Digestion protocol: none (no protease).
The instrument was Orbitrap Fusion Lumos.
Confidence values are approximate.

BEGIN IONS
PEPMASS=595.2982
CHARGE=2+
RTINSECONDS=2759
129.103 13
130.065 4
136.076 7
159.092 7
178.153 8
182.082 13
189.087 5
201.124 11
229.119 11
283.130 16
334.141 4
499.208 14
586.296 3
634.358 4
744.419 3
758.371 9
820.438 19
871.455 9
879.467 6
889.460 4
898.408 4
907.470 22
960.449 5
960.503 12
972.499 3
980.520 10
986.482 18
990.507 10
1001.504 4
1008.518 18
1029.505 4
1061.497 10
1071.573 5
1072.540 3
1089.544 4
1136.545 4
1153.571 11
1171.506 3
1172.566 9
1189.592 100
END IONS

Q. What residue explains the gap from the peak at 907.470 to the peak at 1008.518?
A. A residue mass of 101.048, that of threonine (T), matches the observed gap of 101.048.

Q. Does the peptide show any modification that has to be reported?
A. No modification to report.

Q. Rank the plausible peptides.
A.
  KTKEFWSTY, probability 0.98

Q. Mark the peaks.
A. 136.08: Y immonium, 159.09: W immonium, 182.08: y1, 283.13: y2, 586.30: p-H2O++, 634.36: b5, 820.44: b6, 889.46: b7-H2O, 907.47: b7, 960.45: y7, 980.52: a8, 990.51: b8-H2O, 1008.52: b8, 1061.50: y8, 1189.59: p

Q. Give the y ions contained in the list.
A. y1, y2, y7 and y8.

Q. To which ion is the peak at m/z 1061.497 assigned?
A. Identity of m/z 1061.497: y8 - the last 8 residues (TKEFWSTY), charge 1+.

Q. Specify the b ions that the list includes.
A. b5, b6, b7 and b8.